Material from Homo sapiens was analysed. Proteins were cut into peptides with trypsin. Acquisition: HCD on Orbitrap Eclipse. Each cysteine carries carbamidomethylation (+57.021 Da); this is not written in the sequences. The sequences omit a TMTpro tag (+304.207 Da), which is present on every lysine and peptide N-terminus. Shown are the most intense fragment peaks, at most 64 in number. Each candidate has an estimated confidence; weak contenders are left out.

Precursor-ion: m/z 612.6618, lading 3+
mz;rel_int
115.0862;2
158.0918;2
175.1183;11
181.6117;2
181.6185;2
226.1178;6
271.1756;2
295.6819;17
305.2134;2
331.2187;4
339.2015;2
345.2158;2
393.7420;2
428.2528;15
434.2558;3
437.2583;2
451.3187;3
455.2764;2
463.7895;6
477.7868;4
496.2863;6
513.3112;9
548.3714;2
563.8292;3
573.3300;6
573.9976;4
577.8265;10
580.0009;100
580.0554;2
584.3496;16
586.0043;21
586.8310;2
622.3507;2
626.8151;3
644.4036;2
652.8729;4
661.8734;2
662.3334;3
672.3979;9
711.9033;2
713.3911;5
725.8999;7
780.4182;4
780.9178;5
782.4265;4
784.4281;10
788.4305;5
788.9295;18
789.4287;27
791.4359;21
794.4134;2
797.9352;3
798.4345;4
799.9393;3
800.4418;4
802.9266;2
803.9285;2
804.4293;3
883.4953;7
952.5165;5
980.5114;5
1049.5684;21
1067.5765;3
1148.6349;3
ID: ERVPS(ph)VAEAPQLR
Assignment confidence: 99%
Could also be: none in contention
Formula: C70[13C]7H132N21[15N]2O26P; Theoretical neutral mass: 1834.9627 Da; Share of listed intensity explained: 62%; Cleavages seen: 10 of 12; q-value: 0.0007; Taxon: Homo sapiens; Neutral mass: 1834.964 Da; Order taken from the database: P10-L12
Fragment matches:
ion	m/z
y1	175.1183
y4	513.3112
y5	584.3496
y6	713.3911
y7	784.4281
y8	883.4953
b1	434.2558
b2^2	295.6819
b3^2	345.2158
b4^2	393.7420
b8^2	626.8151
b9^2	662.3334
y1-17	158.0918
y2-17	271.1756
y4-17	496.2863
y9-98	952.5165
y10-98	1049.5684
y11-98	1148.6349
y12-98^2	652.8729
b2-17	573.3300
b3-17	672.3979
b5-98^2	428.2528
b6-98^2	477.7868
b8-98^2	577.8265
b10-98^2	661.8734
b11-98^2	725.8999
parent-98^3	580.0009
internal PQ	226.1178
internal PQL	339.2015
whole tag	305.2134